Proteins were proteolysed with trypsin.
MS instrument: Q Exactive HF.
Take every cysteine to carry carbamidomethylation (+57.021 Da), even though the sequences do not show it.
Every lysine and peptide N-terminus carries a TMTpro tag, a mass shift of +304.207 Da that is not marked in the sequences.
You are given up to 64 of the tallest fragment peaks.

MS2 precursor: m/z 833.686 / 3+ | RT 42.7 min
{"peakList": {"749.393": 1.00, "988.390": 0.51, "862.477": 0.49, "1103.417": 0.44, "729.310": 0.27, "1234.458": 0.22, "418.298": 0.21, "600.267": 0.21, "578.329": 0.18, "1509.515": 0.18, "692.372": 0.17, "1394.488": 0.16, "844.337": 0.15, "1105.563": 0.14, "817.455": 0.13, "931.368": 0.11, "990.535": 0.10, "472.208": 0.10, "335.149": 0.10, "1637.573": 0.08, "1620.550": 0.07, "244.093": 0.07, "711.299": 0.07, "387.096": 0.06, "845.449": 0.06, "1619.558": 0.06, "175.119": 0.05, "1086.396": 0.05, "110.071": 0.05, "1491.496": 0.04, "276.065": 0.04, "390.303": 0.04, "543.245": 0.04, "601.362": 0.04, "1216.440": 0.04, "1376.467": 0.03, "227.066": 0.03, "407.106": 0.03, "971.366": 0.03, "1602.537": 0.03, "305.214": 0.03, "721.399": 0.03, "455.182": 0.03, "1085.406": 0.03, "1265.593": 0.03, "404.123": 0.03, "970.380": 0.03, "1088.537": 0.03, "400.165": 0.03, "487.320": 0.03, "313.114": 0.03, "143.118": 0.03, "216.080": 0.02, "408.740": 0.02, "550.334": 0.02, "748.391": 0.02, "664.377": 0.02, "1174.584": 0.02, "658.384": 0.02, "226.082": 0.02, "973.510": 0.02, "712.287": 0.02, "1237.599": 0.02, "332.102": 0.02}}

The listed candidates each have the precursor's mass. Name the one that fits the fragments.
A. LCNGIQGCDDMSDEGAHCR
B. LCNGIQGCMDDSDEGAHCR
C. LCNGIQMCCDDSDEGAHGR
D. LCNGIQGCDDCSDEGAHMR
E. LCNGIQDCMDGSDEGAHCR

E.

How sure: 0.99
Explained peaks: immonium H 110.071; y1 175.119; internal-QD 244.093; internal-DC 276.065; tag ion 305.214; internal-CNG 332.102; y2 335.149; a1 390.303; internal-QDC 404.123; internal-DCM 407.106; b1 418.298; y3-NH3 455.182; y3 472.208; y4 543.245; a2 550.334; b2 578.329; y5 600.267; a3 664.377; b3 692.372; y6-H2O 711.299; y6-NH3 712.287; a4 721.399; y6 729.310; b4 749.393; y7 844.337; b5-NH3 845.449; b5 862.477; y8 931.368; y9-H2O 970.380; y9-NH3 971.366; b6-NH3 973.510; y9 988.390; b6 990.535; y10-H2O 1085.406; y10-NH3 1086.396; b7-NH3 1088.537; y10 1103.417; b7 1105.563; y11-H2O 1216.440; y11 1234.458; a8 1237.599; b8 1265.593; y12-H2O 1376.467; y12 1394.488; y13-H2O 1491.496; y13 1509.515; y14-H2O 1619.558; y14-NH3 1620.550; y14 1637.573